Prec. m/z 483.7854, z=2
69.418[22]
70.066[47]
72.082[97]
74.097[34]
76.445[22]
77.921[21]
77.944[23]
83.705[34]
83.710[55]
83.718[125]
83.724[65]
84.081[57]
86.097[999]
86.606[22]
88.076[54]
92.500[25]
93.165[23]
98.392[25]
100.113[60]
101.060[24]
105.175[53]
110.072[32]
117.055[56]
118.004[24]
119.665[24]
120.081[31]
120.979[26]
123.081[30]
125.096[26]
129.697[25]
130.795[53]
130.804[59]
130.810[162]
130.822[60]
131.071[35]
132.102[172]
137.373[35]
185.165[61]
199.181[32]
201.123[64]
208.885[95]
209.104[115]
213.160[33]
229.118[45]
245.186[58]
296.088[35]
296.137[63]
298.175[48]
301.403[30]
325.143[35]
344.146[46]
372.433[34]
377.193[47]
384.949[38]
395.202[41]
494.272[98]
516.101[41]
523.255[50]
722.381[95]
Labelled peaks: imm V (72.082), imm L/I (86.097), imm H (110.072), y1 (132.102), VL-CO internal (185.165), LD-CO internal (201.123), b2 (209.104), VL internal (213.160), LD internal (229.118), y2 (245.186), b3 (296.137), b4-H2O (377.193), b4 (395.202), b5 (494.272), b7 (722.381)
Proposed peptide: AHSVVLDLL, very high
Formula: C44H75N11O13 | Calculated monoisotopic mass: 965.5546 Da | Precursor mass error: +1.7 ppm | Share of listed intensity explained: 51% | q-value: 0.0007 | Protein: Inositol 1,4,5-trisphosphate-gated calcium channel ITPR2 (ITPR2, Q14571) | Location: 1212-1220 | Residues the ladder does not order: A1-H2, L6-D7

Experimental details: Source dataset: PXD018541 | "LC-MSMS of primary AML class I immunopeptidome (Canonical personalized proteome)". Taxonomy: Homo sapiens. Enzyme: none (no digestion step). Acquired on Q Exactive HF.